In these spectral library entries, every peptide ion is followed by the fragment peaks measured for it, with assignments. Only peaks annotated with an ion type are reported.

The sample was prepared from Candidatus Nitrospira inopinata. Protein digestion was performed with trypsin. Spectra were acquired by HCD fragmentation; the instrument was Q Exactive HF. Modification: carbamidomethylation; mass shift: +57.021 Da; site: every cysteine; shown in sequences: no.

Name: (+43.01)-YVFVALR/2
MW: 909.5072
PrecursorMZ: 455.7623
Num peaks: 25
72.082 17 immonium V
86.097 7 immonium L/I
120.081 13 immonium F
136.076 57 immonium Y
157.134 2 internal-AL-CO
158.093 4 y1-NH3
175.119 22 y1
179.082 85 a1
185.129 2 internal-AL
207.077 73 b1
219.150 11 internal-VF-CO
247.144 9 internal-VF
271.177 4 y2-NH3
288.203 5 y2
306.145 20 b2
318.182 6 internal-FVA
342.214 7 y3-NH3
346.213 2 internal-VFV
359.241 26 y3
441.287 1 y4-NH3
453.215 2 b3
458.309 32 y4
588.351 3 y5-NH3
605.378 100 y5
704.446 28 y6
Match confidence: probable, 90%